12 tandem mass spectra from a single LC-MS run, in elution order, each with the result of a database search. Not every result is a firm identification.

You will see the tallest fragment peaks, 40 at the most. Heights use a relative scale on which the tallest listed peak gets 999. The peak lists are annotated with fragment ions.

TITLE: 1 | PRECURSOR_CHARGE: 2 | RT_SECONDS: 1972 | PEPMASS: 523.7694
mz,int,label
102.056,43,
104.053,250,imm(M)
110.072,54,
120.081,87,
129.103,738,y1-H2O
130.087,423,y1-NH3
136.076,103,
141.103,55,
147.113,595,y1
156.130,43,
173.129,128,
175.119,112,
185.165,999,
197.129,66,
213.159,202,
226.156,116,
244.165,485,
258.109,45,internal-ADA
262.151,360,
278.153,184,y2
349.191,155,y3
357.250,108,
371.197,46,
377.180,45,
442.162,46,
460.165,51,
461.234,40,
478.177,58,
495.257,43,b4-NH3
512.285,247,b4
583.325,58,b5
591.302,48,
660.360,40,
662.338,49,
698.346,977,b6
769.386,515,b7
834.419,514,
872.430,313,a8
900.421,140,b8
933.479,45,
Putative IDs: {"(+26)-RLTDADAMK": "fair, 70%"}

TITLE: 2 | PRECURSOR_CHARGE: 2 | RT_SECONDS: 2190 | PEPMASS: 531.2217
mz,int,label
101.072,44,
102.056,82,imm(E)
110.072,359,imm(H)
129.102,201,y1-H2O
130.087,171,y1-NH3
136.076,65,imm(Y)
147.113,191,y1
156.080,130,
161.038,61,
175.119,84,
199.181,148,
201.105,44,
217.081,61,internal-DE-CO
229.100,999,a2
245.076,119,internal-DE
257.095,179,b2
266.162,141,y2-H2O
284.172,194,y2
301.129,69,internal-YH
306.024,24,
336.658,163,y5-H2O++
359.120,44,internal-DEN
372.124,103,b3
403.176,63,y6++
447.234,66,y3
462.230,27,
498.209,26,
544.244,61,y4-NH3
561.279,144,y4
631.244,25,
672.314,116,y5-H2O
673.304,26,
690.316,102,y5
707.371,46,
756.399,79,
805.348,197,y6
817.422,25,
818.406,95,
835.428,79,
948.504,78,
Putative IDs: {"C(pyrocam)LDENYHK": "fair, 75%"}

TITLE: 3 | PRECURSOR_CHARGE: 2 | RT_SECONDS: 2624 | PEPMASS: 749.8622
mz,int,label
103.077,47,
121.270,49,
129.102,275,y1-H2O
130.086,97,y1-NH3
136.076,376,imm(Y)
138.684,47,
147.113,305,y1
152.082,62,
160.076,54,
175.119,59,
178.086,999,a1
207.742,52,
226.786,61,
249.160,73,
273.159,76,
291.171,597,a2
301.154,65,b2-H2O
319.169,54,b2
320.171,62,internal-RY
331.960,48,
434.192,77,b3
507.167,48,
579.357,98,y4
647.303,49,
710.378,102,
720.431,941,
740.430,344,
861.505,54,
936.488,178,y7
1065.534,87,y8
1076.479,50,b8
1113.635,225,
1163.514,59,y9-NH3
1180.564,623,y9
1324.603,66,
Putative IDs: {"(ac)-YIDENQDRYIK": "fair, 70%"}

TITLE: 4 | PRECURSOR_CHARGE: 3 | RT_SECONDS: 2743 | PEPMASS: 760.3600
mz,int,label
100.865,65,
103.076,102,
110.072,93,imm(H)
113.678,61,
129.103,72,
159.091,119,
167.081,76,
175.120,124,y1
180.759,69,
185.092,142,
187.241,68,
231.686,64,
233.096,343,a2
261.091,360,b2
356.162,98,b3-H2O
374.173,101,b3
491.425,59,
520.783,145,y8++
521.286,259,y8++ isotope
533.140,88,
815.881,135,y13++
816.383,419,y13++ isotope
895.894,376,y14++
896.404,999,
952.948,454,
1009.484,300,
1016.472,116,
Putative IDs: {"EMLIC(cam)TNMEDLREQTHTR with an M+2 precursor": "fair, 65%", "EMLIC(cam)TN(deam)MEDLREQTHTR with an M+1 precursor": "speculative, 20%"}

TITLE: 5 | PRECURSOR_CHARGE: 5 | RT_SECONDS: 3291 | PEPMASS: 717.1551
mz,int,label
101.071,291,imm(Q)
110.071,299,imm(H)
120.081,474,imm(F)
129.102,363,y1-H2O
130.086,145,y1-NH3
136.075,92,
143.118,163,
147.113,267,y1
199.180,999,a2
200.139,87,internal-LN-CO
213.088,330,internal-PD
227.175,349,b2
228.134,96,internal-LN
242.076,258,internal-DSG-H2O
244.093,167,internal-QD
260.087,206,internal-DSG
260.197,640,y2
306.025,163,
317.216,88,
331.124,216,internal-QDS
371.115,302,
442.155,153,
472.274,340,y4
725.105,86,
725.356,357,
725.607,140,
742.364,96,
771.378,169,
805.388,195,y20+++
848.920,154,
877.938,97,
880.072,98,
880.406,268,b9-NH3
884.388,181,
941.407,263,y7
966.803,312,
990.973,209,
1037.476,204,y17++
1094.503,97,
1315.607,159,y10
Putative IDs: {"LLQDSGAPDGTLNIIHGQHEAVNFIC(cam)DH(cam)PDIK": "speculative, 20%", "LLQDSGAPDGTLNIIHGQHEAVNFIC(cam)D(cam)HPDIK": "speculative, 10%"}

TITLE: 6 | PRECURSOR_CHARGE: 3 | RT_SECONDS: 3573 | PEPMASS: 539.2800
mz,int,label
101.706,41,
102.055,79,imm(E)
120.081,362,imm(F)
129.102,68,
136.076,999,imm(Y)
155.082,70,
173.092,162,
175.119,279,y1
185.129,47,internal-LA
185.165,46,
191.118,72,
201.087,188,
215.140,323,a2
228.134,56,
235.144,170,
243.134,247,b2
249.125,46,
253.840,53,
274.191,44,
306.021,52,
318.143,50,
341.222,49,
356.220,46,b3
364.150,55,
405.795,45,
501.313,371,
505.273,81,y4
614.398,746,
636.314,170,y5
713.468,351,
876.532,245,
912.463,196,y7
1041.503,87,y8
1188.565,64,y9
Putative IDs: {"LELAFEYLMSKDR with an M+1 precursor": "firm, 99%"}
Chemical formula: C73H115N17O22S
Order not shown by the fragments: L1-E2, Y7-L8, S10-D12

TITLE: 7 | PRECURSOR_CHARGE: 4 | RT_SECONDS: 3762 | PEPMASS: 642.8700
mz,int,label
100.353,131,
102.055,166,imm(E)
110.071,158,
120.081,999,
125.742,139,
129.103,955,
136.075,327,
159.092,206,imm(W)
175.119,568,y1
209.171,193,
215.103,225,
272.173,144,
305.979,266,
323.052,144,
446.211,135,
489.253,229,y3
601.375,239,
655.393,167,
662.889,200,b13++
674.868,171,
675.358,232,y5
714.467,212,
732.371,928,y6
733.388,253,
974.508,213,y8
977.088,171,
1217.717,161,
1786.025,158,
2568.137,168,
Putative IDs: {"KVPEKM(ox)VVIGAGVIGVELGSVWQR with an M+1 precursor": "good, 90%"}
Chemical formula: C116H195N31O32S
Order not shown by the fragments: K1-V13, I14-V16, E17-L18, S20-V21, W22-Q23

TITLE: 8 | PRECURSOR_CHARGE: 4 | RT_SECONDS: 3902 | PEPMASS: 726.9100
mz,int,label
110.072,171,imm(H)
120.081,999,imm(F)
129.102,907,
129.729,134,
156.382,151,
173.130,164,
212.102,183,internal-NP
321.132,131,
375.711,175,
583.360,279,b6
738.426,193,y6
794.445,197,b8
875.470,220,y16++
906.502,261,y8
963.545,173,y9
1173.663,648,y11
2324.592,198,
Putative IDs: {"GGLKLNPNFLVDFGKEPLGPALAHELR with an M+2 precursor": "good, 85%"}
Chemical formula: C134H212N36O36
Order not shown by the fragments: G1-N6, P7-N8, F9-V11, D12-E16, P17-L18, P20-A21, L22-R27

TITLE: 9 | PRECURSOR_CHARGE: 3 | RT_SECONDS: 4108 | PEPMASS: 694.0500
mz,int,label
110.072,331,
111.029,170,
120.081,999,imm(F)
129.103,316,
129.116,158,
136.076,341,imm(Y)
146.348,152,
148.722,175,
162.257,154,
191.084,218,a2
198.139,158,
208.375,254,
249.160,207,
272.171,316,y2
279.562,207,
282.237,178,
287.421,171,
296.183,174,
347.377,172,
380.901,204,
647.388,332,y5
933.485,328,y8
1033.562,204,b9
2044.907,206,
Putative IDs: {"SMVFKDVLLLGNDYIVPR with an M+1 precursor": "tentative, 60%"}

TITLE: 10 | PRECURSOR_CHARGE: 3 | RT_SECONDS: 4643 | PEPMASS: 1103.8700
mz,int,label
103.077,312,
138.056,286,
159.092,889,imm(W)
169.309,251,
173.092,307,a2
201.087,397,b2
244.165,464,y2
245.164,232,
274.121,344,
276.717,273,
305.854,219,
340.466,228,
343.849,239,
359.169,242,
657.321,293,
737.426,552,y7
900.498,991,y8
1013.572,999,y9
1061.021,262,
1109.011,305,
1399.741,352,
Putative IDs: {"AEVDTFMFEGHDTTASGISWILYALATHPK with an M+1 precursor": "tentative, 60%"}

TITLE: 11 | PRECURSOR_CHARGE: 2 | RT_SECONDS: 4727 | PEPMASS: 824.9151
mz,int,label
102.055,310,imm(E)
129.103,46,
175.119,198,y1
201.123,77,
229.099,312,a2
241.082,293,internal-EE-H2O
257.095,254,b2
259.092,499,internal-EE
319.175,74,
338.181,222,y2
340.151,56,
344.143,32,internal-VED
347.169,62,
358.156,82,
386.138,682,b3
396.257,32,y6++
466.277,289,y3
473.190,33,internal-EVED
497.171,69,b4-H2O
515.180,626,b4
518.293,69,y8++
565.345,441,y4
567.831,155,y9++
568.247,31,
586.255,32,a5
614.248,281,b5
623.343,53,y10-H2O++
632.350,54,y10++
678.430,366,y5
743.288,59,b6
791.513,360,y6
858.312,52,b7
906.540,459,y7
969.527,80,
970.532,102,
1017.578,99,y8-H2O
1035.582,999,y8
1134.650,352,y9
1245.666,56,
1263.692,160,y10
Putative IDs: {"C(pyrocam)LEEVEDLIVKYR": "fair, 75%"}

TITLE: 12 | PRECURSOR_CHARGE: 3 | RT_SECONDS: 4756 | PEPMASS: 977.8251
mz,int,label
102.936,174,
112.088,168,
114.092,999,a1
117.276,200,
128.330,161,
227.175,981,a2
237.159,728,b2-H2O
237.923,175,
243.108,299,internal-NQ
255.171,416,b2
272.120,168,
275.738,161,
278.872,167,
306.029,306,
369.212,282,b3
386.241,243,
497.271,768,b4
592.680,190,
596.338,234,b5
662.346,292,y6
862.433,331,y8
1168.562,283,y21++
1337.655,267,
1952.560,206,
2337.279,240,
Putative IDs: {"(ac)-VLNQVADLLEQSLEEFAQAESKDQGK": "tentative, 40%"}

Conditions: The analysed material came from Homo sapiens. Conditions of this sample: run type: fraction series; material: kidney cortex biopsy, pooled; fraction: gel slice 13. Digestion of the proteins employed trypsin. Source instrument: Q Exactive HF.